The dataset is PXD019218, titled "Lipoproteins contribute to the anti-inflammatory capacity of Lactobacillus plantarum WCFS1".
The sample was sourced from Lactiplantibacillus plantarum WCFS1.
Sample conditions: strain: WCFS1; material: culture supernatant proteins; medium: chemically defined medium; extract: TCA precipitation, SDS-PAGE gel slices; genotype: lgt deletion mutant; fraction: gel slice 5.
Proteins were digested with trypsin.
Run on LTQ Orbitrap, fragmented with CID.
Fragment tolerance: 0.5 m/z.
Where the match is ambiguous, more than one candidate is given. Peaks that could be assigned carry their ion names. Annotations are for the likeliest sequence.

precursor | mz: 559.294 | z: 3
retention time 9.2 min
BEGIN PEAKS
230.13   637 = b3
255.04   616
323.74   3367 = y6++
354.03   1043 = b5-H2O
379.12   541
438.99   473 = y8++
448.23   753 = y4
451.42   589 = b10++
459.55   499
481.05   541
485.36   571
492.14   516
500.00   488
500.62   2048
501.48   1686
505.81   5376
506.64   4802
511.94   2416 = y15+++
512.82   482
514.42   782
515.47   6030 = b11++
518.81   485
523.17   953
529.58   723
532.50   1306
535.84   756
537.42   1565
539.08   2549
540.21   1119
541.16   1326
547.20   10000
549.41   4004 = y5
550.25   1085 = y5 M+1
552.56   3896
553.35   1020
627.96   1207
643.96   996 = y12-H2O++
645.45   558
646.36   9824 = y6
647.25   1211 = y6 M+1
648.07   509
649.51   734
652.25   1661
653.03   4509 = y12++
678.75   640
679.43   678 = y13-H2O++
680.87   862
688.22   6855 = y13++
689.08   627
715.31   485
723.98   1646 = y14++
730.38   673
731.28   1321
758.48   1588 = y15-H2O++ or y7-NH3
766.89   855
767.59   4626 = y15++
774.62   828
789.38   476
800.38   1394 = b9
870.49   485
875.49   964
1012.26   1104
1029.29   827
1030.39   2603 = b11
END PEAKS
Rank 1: AASAANKSVTQ[Deamidated]PTATTR
Estimated confidence: 0.65
Competing matches: AASAAN[Deamidated]KSVTQPTATTR (0.30)
Protein: Lipoprotein (lp_1812, F9UPF5) | Residues: 72-88